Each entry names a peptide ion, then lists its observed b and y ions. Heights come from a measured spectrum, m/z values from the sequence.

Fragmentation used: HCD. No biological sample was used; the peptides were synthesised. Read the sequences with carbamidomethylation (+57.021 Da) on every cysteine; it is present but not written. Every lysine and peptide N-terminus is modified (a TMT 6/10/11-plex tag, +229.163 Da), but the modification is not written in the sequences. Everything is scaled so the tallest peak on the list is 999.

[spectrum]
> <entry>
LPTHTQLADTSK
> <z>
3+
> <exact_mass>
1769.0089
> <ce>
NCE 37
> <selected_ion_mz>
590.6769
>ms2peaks
339.710 500 = b4^2+
343.254 350 = b1
376.276 200 = y1
390.234 679 = b5^2+
432.255 230 = y6^2+
454.264 719 = b6^2+
463.308 390 = y2
510.806 250 = b7^2+
541.355 649 = b3
546.324 90 = b8^2+
564.355 719 = y3
603.838 110 = b9^2+
615.338 20 = y9^2+
678.414 270 = b4
679.382 749 = y4
714.388 40 = y11^2+
750.419 999 = y5
779.461 110 = b5
863.504 490 = y6
907.520 30 = b6
991.562 120 = y7
1020.604 10 = b7
1092.610 70 = y8

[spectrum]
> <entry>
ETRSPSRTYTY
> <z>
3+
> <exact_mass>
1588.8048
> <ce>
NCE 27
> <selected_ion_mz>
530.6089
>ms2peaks
182.081 350 = y1
283.129 200 = y2
308.684 430 = b3^2+
352.200 260 = b4^2+
359.213 779 = b1
460.260 40 = b2
522.293 40 = b7^2+
616.307 999 = y10^2+
887.426 260 = y7
974.458 150 = y8

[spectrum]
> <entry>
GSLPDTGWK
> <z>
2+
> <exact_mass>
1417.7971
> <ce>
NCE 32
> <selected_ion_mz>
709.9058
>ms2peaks
287.192 200 = b1
374.224 480 = b2
376.276 430 = y1
466.756 50 = y6^2+
487.308 859 = b3
523.298 10 = y7^2+
562.355 130 = y2
584.361 10 = b4
619.377 200 = y3
699.387 859 = b5
720.424 939 = y4
800.435 100 = b6
835.451 70 = y5
857.457 130 = b7
932.504 999 = y6
1043.536 190 = b8
1045.588 110 = y7
1132.620 80 = y8

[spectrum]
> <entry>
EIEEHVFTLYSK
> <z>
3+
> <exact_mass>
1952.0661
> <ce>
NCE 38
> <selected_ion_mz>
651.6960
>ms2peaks
359.213 50 = b1
376.276 140 = y1
434.224 999 = b5^2+
463.308 300 = y2
472.297 50 = b2
483.758 190 = b6^2+
557.293 60 = b7^2+
601.339 180 = b3
607.816 20 = b8^2+
626.371 360 = y3
730.382 739 = b4
739.455 150 = y4
840.503 160 = y5
867.441 140 = b5
966.509 20 = b6
987.571 150 = y6
1086.640 20 = y7

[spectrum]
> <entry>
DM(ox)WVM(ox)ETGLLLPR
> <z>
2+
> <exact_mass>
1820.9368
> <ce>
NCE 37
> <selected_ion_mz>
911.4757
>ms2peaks
175.119 200 = y1
272.172 569 = y2
345.197 999 = b1
385.256 190 = y3
492.233 210 = b2
498.340 100 = y4
611.424 50 = y5
668.445 380 = y6
678.312 170 = b3
769.493 480 = y7
777.380 170 = b4
898.536 250 = y8
1045.571 50 = y9
1053.458 20 = b6
1144.639 40 = y10
1211.527 70 = b8
1324.611 30 = b9
1330.719 40 = y11
1437.696 10 = b10
1477.754 20 = y12

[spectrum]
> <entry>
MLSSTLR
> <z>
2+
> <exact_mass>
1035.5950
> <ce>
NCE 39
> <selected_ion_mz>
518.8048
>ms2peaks
175.119 999 = y1
288.203 70 = y2
361.211 350 = b1
389.251 30 = y3
474.295 230 = b2
476.283 50 = y4
561.327 220 = b3
563.315 150 = y5
648.359 300 = b4
676.399 220 = y6
749.406 400 = b5
862.491 120 = b6

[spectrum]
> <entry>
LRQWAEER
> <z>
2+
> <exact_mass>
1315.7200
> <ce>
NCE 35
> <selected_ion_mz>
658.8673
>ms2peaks
175.119 999 = y1
304.162 999 = y2
343.254 130 = b1
407.250 50 = b4^2+
433.204 30 = y3
442.769 50 = b5^2+
487.744 30 = y7^2+
499.355 150 = b2
504.241 70 = y4
507.290 120 = b6^2+
571.811 140 = b7^2+
627.414 40 = b3
690.321 110 = y5
813.493 50 = b4
818.379 150 = y6
884.530 90 = b5
974.480 10 = y7
1013.573 330 = b6
1142.616 390 = b7